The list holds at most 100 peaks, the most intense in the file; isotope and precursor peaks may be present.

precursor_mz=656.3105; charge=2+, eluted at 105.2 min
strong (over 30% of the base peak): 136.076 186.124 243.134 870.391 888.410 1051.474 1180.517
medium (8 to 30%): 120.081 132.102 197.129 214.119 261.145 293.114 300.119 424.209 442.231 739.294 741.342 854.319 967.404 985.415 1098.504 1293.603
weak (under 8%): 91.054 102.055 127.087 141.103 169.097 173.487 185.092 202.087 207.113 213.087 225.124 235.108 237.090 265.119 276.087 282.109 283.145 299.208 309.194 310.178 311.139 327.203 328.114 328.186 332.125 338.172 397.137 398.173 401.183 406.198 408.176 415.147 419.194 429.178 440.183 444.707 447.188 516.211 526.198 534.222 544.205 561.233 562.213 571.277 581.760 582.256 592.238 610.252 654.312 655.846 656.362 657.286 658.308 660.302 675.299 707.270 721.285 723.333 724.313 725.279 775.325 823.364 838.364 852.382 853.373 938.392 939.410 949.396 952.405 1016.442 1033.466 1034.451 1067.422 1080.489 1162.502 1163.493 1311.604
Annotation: 1180.52: b(10), 1051.47: b(9), 888.41: b(8), 870.39: y(7), 136.08: Y immonium, 243.13: y(2)-18, 186.12: a(2), 214.12: b(2), 132.10: y(1), 442.23: b(4), 293.11: int(YE), 1098.50: y(9), 261.15: y(2), 985.42: y(8), 967.40: y(8)-18, 741.34: b(7), 739.29: int(PDSFYE), 120.08: F immonium, 300.12: int(PDS), 424.21: y(3), 213.09: int(DP), 327.20: b(3), 1034.45: b(9)-17, 282.11: int(PDS-18), 1311.60: prec, 102.06: E immonium, 265.12: int(YE-28), 1163.49: b(10)-17, 447.19: int(PDSF), 852.38: y(7)-18, 610.25: int(PDSFY), 654.31: b(6), 723.33: b(7)-18, 571.28: y(4), 658.31: y(5), 328.11: int(DPD), 283.15: int(FY-28), 185.09: int(DP-28), 406.20: y(3)-18, 1033.47: b(9)-18, 440.18: int(FYE), 1162.50: b(10)-18, 415.15: int(DPDS), 724.31: b(7)-17, 235.11: int(SF), 207.11: int(SF-28), 1080.49: y(9)-18, 309.19: b(3)-18, 310.18: b(3)-17, 311.14: int(FY), 398.17: int(SFY), 328.19: int(VLD), 299.21: a(3)
Peptide: NVLDPDSFYEL - 99%
Molecular formula: C60H86N12O21
Share of listed intensity explained: 84%
Backbone bonds with an ion: 8 of 10
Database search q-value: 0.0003
Protein: Transcription factor E3 (TFE3, P19532)

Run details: This one is from Homo sapiens. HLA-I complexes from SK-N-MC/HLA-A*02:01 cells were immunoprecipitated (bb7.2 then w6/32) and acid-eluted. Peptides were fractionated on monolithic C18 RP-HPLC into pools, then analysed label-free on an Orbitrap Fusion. Sample details: run type: fraction series; strain: SK-N-MC expressing HLA-A*02:01; material: cells; health: Ewing sarcoma; treatment: untreated; extract: HLA class I peptides (bb7.2 immunoprecipitation); fraction: 3. No enzymatic digestion preceded the measurement of these peptides. MS/MS acquired on Orbitrap Fusion.